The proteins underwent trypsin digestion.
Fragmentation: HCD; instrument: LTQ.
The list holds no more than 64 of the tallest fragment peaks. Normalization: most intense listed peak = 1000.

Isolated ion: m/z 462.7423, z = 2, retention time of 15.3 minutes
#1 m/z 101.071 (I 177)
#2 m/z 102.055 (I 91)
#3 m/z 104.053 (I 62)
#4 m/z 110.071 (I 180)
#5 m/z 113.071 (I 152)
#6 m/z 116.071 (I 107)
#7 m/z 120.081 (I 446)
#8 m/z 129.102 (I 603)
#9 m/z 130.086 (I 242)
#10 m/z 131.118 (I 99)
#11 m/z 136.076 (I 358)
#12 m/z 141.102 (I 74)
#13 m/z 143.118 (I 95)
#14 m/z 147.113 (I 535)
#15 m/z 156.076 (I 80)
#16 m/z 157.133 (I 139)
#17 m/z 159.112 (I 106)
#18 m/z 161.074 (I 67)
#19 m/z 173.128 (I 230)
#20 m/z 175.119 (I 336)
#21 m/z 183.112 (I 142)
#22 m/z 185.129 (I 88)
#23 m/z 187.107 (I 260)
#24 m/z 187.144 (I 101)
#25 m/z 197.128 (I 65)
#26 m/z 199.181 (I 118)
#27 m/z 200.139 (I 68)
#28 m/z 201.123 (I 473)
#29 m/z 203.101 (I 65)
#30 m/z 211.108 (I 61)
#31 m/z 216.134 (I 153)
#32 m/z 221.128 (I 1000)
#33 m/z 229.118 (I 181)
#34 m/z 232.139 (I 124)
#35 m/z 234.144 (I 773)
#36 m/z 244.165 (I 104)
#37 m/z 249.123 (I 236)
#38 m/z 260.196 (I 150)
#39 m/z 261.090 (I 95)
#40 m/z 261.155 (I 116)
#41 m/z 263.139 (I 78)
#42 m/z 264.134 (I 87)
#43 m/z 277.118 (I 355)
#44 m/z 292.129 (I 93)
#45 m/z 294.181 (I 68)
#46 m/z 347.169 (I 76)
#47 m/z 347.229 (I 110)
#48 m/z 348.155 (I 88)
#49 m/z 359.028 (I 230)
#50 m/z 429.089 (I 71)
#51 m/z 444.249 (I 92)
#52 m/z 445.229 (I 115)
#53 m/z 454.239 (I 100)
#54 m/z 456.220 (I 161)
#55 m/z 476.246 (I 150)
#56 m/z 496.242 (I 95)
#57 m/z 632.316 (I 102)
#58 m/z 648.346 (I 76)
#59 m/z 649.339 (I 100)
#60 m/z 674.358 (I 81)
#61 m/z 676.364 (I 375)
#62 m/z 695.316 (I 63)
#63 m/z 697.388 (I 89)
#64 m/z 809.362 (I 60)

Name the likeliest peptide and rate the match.
1. TFSLSQNK (prob. 0.98)

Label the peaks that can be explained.
147.113 -> y1+ | 261.155 -> y2+ | 476.246 -> y4+ | 676.364 -> y6+ | 249.123 -> b2+ | 129.102 -> y1-H2O+ | 130.086 -> y1-NH3+ | 221.128 -> a2+ | 101.071 -> immonium Q | 120.081 -> immonium F

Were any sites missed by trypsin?
None present.